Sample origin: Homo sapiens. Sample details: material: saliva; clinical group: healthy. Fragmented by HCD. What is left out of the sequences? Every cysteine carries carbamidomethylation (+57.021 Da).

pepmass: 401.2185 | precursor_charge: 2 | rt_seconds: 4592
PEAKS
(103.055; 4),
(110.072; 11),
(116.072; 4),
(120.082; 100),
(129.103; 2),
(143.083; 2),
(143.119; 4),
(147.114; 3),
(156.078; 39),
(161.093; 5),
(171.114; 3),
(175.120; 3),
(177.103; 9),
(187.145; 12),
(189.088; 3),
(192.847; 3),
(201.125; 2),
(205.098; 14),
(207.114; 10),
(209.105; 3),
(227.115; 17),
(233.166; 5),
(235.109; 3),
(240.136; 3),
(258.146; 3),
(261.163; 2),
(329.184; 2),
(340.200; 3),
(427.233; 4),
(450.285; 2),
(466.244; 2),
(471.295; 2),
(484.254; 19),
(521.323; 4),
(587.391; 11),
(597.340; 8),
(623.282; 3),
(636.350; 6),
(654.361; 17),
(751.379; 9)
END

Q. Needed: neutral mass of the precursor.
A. Taking the proton mass 1.00728 off the m/z and then multiplying by 2 gives 800.422 Da.

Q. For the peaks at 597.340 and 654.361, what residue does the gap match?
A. The gap comes to 57.021. The residue that fits is glycine (G), residue mass 57.021.

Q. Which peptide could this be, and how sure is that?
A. {"FGLGSLAH": "very strong, 99%"}

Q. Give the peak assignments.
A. y1 +H = 156.08, y2 +A = 227.12, y3 +L = 340.20, y4 +S = 427.23, y5 +G = 484.25, y6 +L = 597.34, y7 +G = 654.36, b2 +FG = 205.10, y2-H2O = 209.11, y5-H2O = 466.24, y7-H2O = 636.35, a2 = 177.10, GL-CO internal = 143.12, GL internal = 171.11, SL internal = 201.13, LGS-H2O internal = 240.14, LGS internal = 258.15, GSLA internal = 329.18, imm(H) = 110.07, imm(F) = 120.08

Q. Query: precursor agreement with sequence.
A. A theoretical m/z of 401.2163 puts the error at +5.4 ppm.

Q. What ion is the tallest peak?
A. The ion observed at m/z 120.082 is imm(F). It represents the immonium ion of phenylalanine.

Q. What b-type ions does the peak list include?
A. b2.

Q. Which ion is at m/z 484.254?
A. For m/z 484.254, the assignment is y5: the last 5 residues (GSLAH), charge 1+.